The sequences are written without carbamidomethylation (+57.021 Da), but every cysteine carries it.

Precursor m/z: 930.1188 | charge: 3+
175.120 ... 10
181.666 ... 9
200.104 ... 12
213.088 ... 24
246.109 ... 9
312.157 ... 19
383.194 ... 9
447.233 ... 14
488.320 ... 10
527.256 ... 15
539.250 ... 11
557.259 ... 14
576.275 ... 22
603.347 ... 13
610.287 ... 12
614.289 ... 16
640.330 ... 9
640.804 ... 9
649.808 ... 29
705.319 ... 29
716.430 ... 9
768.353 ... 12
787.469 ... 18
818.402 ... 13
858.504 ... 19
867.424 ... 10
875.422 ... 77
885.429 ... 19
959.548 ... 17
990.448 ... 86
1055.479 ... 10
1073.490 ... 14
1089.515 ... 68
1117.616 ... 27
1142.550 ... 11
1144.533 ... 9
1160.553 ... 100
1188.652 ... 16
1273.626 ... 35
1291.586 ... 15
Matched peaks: 175.120 = y1, 447.233 = y4, 576.275 = y5, 705.319 = y6, 818.402 = y7, 875.422 = y8, 990.448 = y9, 1089.515 = y10, 1160.553 = y11, 1273.626 = y12, 246.109 = b3, 557.259 = b6, 885.429 = b10, 1073.490 = b12, 1144.533 = b13, 1142.550 = y11-H2O, 539.250 = b6-H2O, 610.287 = b7-H2O, 768.353 = b9-H2O, 867.424 = b10-H2O, 1055.479 = b12-H2O, 200.104 = int AQ, 213.088 = int PD, 312.157 = int PDV, 383.194 = int PDVA
Candidates, best first:
* SGTPDVASAVGMATAAQIAVDGLEENSAR (almost certain)
Formula: C114H190N34O45S
Monoisotopic mass: 2787.3345 Da
Error: +0.0 ppm
Explained intensity: 74%
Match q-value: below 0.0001
Protein's organism: Mycobacterium tuberculosis
Measured neutral mass: 2787.335 Da
Residues whose order the peaks leave open: S1-T3, P4-V6, A7-V10, G11-M12, T14-Q17, N26-A28

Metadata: Origin (species): Mycobacterium tuberculosis H37Rv. The digest was prepared with trypsin. Mass spectrometer used: Orbitrap Eclipse.